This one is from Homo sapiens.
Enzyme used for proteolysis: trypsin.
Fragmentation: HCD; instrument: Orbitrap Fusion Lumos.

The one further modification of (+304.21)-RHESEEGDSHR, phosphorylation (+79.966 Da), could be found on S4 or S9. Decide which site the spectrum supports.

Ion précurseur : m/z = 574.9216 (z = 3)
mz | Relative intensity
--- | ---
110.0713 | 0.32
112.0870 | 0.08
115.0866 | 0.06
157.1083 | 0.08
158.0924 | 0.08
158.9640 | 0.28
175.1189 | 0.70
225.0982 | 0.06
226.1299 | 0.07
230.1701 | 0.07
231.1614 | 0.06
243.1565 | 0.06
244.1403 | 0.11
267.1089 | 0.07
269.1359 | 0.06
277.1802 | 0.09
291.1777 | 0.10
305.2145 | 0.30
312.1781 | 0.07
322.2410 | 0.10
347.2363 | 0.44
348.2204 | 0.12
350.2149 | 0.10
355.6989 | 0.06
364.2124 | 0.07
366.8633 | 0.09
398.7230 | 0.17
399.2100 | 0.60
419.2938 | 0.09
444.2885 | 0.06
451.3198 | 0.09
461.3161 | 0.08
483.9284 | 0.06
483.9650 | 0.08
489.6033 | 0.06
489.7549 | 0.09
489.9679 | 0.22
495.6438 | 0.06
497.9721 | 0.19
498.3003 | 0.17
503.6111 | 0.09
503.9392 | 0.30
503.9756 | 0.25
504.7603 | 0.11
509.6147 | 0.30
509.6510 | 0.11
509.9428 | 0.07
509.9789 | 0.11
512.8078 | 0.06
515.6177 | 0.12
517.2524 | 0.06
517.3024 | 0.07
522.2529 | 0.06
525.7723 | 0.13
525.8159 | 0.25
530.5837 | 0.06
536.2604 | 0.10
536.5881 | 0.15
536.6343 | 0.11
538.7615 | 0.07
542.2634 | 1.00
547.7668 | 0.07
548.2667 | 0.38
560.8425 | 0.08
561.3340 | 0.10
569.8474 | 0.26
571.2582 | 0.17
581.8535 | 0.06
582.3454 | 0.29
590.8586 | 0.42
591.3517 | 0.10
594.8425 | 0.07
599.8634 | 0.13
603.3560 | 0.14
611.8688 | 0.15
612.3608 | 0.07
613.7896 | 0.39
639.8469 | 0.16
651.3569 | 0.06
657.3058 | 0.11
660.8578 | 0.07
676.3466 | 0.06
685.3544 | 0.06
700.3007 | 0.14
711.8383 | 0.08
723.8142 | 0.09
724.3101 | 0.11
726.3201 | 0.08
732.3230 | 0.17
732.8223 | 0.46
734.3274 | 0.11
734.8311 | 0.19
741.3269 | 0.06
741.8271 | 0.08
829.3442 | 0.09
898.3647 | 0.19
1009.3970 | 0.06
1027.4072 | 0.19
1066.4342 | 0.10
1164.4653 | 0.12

Site assignment: S4 ((+304.21)-RHES(+79.97)EEGDSHR). Compatible with y_5 at 571.2582, y_6 at 700.3007 and y_7 at 829.3442: S4. Not compatible: S9.

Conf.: 0.99
Fragment assignments: 542.2634 p-H3PO4 3+; 175.1189 y_1; 399.2100 y_3; 613.7896 b_8-H3PO4 2+; 110.0713 immonium H; 305.2145 intact tag; 1027.4072 y_9-H3PO4; 898.3647 y_8-H3PO4; 571.2582 y_5; 398.7230 b_4-H3PO4 2+; 700.3007 y_6; 1164.4653 y_10-H3PO4; 657.3058 b_9-H3PO4 2+; 291.1777 b_2-NH3 2+; 829.3442 y_7; 112.0870 immonium R-NH3; 461.3161 b_1; 157.1083 y_1-H2O; 158.0924 y_1-NH3; 364.2124 b_3 2+; 312.1781 y_2; 231.1614 b_1 2+; 355.6989 b_3-NH3 2+